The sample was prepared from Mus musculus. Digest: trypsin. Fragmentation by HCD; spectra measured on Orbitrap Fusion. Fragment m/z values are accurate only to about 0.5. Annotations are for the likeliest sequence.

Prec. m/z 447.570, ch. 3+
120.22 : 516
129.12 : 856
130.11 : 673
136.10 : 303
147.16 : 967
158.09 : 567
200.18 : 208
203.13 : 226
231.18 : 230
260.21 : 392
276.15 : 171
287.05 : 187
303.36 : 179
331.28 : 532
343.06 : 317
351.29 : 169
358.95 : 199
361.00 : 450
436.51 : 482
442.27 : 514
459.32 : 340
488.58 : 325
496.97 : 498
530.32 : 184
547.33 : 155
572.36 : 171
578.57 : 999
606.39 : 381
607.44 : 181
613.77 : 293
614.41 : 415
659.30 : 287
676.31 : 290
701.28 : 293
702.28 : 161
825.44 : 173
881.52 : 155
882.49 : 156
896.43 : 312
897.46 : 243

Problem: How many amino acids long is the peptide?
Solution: A total of 11 residues.

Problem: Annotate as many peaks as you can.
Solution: 120.22: imm F; 129.12: y1-H2O+; 136.10: imm Y; 147.16: y1+; 158.09: a2+; 260.21: y2+; 331.28: y3+; 459.32: y4+; 496.97: y8++; 578.57: y9++; 606.39: y5+; 607.44: y5+ iso1; 613.77: y10++; 882.49: b7+

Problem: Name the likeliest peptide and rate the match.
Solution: NAYRTEFQALK
Assignment confidence: near certain, 99%

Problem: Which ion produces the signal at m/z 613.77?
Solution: The peak at m/z 613.77 is y10++: the last 10 residues (AYRTEFQALK), charge 2+.

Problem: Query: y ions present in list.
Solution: y1, y2, y3, y4, y5, y8, y9 and y10.